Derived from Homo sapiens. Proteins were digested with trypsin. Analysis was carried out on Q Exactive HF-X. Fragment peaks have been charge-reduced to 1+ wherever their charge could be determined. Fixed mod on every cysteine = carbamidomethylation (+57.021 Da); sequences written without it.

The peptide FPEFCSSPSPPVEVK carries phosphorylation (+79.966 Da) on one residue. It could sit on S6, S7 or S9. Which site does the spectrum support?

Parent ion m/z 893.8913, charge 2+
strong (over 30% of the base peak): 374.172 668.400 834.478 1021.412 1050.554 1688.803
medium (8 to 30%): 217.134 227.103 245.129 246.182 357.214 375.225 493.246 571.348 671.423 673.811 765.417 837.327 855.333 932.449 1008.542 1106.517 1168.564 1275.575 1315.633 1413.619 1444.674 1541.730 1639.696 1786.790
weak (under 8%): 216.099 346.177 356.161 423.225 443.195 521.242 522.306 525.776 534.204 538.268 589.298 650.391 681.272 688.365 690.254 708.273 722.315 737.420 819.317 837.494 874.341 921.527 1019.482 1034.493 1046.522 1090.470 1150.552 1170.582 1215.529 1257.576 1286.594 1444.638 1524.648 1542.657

Fits S9, not S7: b7 at 855.333 and y8 at 932.449. What is seen for b7 at 855.333, y8 at 932.449 and y9 at 1019.482 fits S9 and does not fit S6. site: S9 | peptide: FPEFCSSPS[Phospho]PPVEVK.

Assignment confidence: secure, 99%
Ion assignments: {"a2": 217.134, "int PE": 227.103, "b2": 245.129, "y2": 246.182, "a3": 346.177, "b3-H2O": 356.161, "y3-H2O": 357.214, "b3": 374.172, "y3": 375.225, "int PPVE": 423.225, "a4": 493.246, "b4": 521.242, "int PEFC": 534.204, "y5": 571.348, "y6-H2O": 650.391, "y6": 668.400, "b5": 681.272, "y7-H3PO4": 737.420, "y8-H3PO4": 834.478, "b7-H2O": 837.327, "b7": 855.333, "y8": 932.449, "y10-H3PO4": 1008.542, "y9": 1019.482, "b9-H3PO4": 1021.412, "y10": 1106.517, "y11-H3PO4": 1168.564, "b11-H3PO4": 1215.529, "y12-H3PO4": 1315.633, "y12": 1413.619, "y13-H3PO4": 1444.674, "y13-H2O": 1524.648, "y14-H3PO4": 1541.730, "y13": 1542.657, "p": 1786.790}